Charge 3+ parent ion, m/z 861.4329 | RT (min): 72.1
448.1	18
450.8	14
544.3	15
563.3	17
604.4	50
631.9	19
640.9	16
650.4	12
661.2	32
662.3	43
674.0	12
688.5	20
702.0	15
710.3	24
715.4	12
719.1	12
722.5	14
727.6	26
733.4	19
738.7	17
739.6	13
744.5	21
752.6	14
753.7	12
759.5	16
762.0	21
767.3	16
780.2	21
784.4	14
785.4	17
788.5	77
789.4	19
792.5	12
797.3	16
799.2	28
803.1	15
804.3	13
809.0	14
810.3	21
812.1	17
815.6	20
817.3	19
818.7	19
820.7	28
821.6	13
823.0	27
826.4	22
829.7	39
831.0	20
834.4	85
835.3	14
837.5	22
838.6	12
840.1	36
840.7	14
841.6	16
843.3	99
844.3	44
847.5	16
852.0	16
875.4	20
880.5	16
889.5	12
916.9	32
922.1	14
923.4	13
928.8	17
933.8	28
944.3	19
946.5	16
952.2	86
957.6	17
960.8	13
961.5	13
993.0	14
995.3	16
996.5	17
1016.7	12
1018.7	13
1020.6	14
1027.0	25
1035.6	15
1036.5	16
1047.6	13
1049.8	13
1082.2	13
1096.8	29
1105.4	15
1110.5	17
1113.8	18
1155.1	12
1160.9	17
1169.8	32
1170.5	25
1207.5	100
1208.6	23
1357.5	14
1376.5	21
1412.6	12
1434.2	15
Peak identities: y4 (448.1) | y5 +D (563.3) | y6 +V (662.3) | y7 +A (733.4) | y8 +T (834.4) | y10 +YI (1110.5) | y11 +P (1207.5) | y11^2 (604.4) | y12^2 +L (661.2) | y16^2 (889.5) | y19^2 +STS (1027.0) | b12^2 (631.9) | b13^2 +L (688.5) | b15^2 +PY (818.7) | b21^2 (1096.8) | y7-18 (715.4) | b18-18^2 (952.2) | y22^2 or b22^2 (1170.5) | y8+i (835.3) | y11+i (1208.6)
Sequences that fit:
  IELSSSTSTEINLPYITAVDGM[Oxidation]PK (firm)
Modifications: oxidation on M22 | Precursor error: -2.5 ppm | Backbone bonds with an ion: 12 of 23 | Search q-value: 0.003 | Precursor neutral mass: 2581.277 Da | Stretches of unproven order: I1-S5, S6-S8, T9-N12, M22-K24

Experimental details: Digestion enzyme: trypsin. Fragmentation by CID; spectra measured on LTQ Orbitrap Velos. Fragment masses are of low resolution, good to about 0.5 m/z.